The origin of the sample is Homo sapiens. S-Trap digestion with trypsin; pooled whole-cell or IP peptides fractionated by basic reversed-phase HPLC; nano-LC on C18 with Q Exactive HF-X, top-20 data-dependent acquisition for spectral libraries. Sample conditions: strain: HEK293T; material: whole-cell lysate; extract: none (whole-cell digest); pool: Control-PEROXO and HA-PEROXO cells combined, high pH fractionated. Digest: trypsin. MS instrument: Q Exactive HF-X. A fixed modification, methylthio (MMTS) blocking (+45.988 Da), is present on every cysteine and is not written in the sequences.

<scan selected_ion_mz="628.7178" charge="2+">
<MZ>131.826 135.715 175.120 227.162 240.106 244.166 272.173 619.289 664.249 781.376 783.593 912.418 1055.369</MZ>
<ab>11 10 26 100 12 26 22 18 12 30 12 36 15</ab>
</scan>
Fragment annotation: y1 (175.120) | y2 (272.173) | y5 (664.249) | y8 (1055.369)
Top hit: NSCNQCNEPR
P(correct): 90%
PTMs: only the fixed ones
Chemical formula: C44H73N17O18S4
Monoisotopic mass: 1255.4202 Da
Mass error: +0.6 ppm
Intensity explained: 22%
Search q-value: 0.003
Protein match: TATA-binding protein-associated factor 2N (TAF15, Q92804)
Residues: 374-383
Protein's organism: Homo sapiens
Order not fixed by the main ion series: N1-S2, C3-Q5, C6-E8